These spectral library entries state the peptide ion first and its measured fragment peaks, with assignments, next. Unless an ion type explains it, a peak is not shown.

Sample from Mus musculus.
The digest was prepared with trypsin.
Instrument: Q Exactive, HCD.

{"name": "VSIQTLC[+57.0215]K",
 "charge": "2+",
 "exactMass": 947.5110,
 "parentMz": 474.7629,
 "peak_list": [
  {"x": 849.448, "int": 999, "assignment": "y7"},
  {"x": 307.143, "int": 958, "assignment": "y2"},
  {"x": 159.113, "int": 711, "assignment": "a2"},
  {"x": 521.275, "int": 676, "assignment": "y4"},
  {"x": 762.417, "int": 665, "assignment": "y6"},
  {"x": 632.311, "int": 650, "assignment": "y5-NH3"},
  {"x": 649.332, "int": 639, "assignment": "y5"},
  {"x": 187.108, "int": 511, "assignment": "b2"},
  {"x": 173.128, "int": 437, "assignment": "internal-SI-CO"},
  {"x": 129.102, "int": 416, "assignment": "y1-H2O"},
  {"x": 147.113, "int": 388, "assignment": "y1"},
  {"x": 420.228, "int": 351, "assignment": "y3"},
  {"x": 631.324, "int": 293, "assignment": "y5-H2O"},
  {"x": 242.150, "int": 284, "assignment": "internal-IQ"},
  {"x": 130.087, "int": 243, "assignment": "y1-NH3"},
  {"x": 282.181, "int": 212, "assignment": "b3-H2O"},
  {"x": 133.043, "int": 211, "assignment": "imm(C(cam))"},
  {"x": 201.124, "int": 153, "assignment": "internal-SI"},
  {"x": 343.197, "int": 145, "assignment": "internal-IQT"},
  {"x": 289.132, "int": 139, "assignment": "y2-H2O"},
  {"x": 325.185, "int": 118, "assignment": "internal-IQT-H2O"},
  {"x": 430.227, "int": 116, "assignment": "internal-SIQT"},
  {"x": 183.113, "int": 100, "assignment": "internal-SI-H2O"},
  {"x": 831.435, "int": 93, "assignment": "y7-H2O"},
  {"x": 274.121, "int": 92, "assignment": "internal-LC[+57.0215]"},
  {"x": 329.182, "int": 85, "assignment": "internal-SIQ"},
  {"x": 316.166, "int": 84, "assignment": "y5-H2O^2"},
  {"x": 215.139, "int": 84, "assignment": "internal-TL"},
  {"x": 187.144, "int": 78, "assignment": "internal-TL-CO"},
  {"x": 169.097, "int": 75, "assignment": "b2-H2O"},
  {"x": 101.071, "int": 67, "assignment": "imm(Q)"},
  {"x": 197.128, "int": 64, "assignment": "internal-TL-H2O"},
  {"x": 290.116, "int": 60, "assignment": "y2-NH3"}
]}
Reliability: 99%